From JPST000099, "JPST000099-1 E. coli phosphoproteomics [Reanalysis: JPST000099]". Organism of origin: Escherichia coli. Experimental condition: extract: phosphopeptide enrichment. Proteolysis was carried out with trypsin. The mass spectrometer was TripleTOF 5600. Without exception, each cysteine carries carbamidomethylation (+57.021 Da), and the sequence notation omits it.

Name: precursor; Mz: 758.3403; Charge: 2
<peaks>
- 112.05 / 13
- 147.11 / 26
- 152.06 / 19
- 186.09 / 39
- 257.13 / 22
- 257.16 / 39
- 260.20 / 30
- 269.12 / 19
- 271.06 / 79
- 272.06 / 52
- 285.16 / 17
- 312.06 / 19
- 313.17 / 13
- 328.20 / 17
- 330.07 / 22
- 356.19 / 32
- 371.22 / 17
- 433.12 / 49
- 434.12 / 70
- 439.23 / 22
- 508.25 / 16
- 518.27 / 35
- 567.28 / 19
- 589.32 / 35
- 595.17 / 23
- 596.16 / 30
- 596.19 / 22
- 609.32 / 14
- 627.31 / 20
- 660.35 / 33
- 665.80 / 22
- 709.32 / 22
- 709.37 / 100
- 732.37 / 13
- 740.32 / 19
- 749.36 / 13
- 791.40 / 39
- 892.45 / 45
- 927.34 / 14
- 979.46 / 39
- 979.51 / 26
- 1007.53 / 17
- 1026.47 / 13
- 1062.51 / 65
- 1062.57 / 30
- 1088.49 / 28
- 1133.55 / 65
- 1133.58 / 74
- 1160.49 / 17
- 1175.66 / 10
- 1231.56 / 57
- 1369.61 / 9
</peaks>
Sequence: GGAVAT(ph)STMAAEEIK, favoured, 80% / GGAVATS(ph)TMAAEEIK, outside chance, 20%
Protein's organism: Escherichia coli
Annotation (first sequence): y1 147.11, b3 186.09, y2 260.20, b4 285.16, a5 328.20, b5 356.19, y3-18 371.22, b6-98 439.23, y11-98^2 567.28, y5 589.32, b8-98 627.31, y6 660.35, y12^2 665.80, y7 791.40, y8 892.45, y9 979.46, y10-98 1062.51, y11-98 1133.55, y10 1160.49